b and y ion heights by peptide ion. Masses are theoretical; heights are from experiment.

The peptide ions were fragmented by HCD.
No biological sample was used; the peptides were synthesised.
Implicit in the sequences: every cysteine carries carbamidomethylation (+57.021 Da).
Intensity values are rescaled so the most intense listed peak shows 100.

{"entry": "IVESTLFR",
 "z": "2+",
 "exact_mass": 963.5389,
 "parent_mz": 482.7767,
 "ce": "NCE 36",
 "masses": [175.119, 213.160, 322.187, 435.271, 536.319, 623.351, 752.394, 851.462],
 "heights": [17, 15, 7, 5, 7, 35, 100, 30],
 "label": ["y1", "b2", "y2", "y3", "y4", "y5", "y6", "y7"]}

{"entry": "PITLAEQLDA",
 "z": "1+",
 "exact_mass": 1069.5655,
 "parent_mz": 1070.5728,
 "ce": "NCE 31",
 "masses": [211.144, 312.192, 318.166, 425.276, 446.225, 496.313, 625.356, 753.414, 866.498, 981.525],
 "heights": [36, 100, 4, 52, 5, 63, 47, 51, 22, 13],
 "label": ["b2", "b3", "y3", "b4", "y4", "b5", "b6", "b7", "b8", "b9"]}

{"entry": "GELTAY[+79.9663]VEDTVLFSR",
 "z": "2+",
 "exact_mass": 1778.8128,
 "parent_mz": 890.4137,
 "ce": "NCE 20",
 "masses": [175.119, 187.071, 262.151, 300.155, 401.203, 409.219, 472.240, 522.303, 621.372, 715.270, 722.420, 740.840, 797.382, 814.338, 837.446, 943.381, 966.489, 1058.408, 1065.557, 1159.455, 1258.524, 1308.587, 1371.608, 1379.624, 1480.672, 1518.676],
 "heights": [7, 4, 47, 16, 37, 57, 21, 57, 7, 25, 13, 100, 38, 23, 26, 15, 52, 6, 41, 6, 14, 56, 32, 47, 22, 15],
 "label": ["y1", "b2", "y2", "b3", "b4", "y3", "b5", "y4", "y5", "b6", "y6", "y12(2+)", "y13(2+)", "b7", "y7", "b8", "y8", "b9", "y9", "b10", "b11", "y10", "b12", "y11", "y12", "b13"]}

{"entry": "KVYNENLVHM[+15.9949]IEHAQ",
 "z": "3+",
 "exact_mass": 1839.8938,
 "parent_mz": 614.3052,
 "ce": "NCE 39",
 "masses": [147.076, 218.114, 228.171, 355.172, 391.234, 441.200, 484.215, 505.277, 549.291, 597.299, 622.808, 679.350, 725.841, 743.872, 744.334, 748.362, 861.446, 881.393, 960.515, 980.462, 1097.574],
 "heights": [100, 53, 23, 73, 10, 10, 20, 7, 27, 27, 20, 7, 3, 7, 20, 27, 27, 27, 30, 10, 10],
 "label": ["y1", "y2", "b2", "y3", "b3", "y7(2+)", "y4", "b4", "b9(2+)", "y5", "b10(2+)", "b11(2+)", "y12(2+)", "b12(2+)", "y6", "b6", "b7", "y7", "b8", "y8", "b9"]}

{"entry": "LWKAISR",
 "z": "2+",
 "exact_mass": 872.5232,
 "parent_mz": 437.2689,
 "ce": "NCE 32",
 "masses": [175.119, 262.151, 287.687, 300.171, 375.235, 380.727, 428.266, 446.272, 499.303, 574.367, 760.446],
 "heights": [10, 4, 12, 17, 11, 23, 3, 59, 3, 100, 12],
 "label": ["y1", "y2", "y5(2+)", "b2", "y3", "y6(2+)", "b3", "y4", "b4", "y5", "y6"]}

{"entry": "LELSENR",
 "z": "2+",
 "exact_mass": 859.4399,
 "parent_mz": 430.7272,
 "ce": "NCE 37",
 "masses": [175.119, 243.134, 289.162, 418.204, 505.237, 618.321, 747.363],
 "heights": [72, 39, 44, 9, 46, 100, 33],
 "label": ["y1", "b2", "y2", "y3", "y4", "y5", "y6"]}

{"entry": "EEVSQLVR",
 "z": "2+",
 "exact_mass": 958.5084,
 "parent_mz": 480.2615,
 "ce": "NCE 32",
 "masses": [175.119, 258.169, 259.092, 274.187, 301.685, 351.219, 358.161, 387.271, 515.330, 602.362, 701.430, 830.473],
 "heights": [21, 1, 22, 16, 3, 1, 1, 29, 25, 100, 44, 3],
 "label": ["y1", "y4(2+)", "b2", "y2", "y5(2+)", "y6(2+)", "b3", "y3", "y4", "y5", "y6", "y7"]}

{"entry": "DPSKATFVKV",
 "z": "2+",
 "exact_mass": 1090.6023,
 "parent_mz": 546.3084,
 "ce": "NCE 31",
 "masses": [118.086, 213.087, 246.181, 300.119, 345.250, 396.753, 428.214, 440.269, 487.769, 488.795, 492.318, 499.251, 593.366, 600.299, 664.403, 747.367, 792.498, 846.436, 879.530],
 "heights": [2, 8, 37, 5, 4, 1, 4, 7, 6, 100, 2, 4, 5, 4, 12, 11, 7, 32, 10],
 "label": ["y1", "b2", "y2", "b3", "y3", "y7(2+)", "b4", "y8(2+)", "b9(2+)", "y9(2+)", "y4", "b5", "y5", "b6", "y6", "b7", "y7", "b8", "y8"]}

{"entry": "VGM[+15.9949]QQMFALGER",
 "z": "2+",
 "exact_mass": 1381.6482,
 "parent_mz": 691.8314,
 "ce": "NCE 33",
 "masses": [157.097, 175.119, 304.133, 304.162, 361.183, 432.191, 474.267, 540.269, 545.304, 560.250, 613.786, 692.373, 823.413, 909.396, 951.472, 1079.530, 1283.587],
 "heights": [9, 25, 18, 3, 56, 9, 35, 2, 51, 6, 5, 100, 88, 2, 61, 45, 5],
 "label": ["b2", "y1", "b3", "y2", "y3", "b4", "y4", "y9(2+)", "y5", "b5", "y10(2+)", "y6", "y7", "b8", "y8", "y9", "y11"]}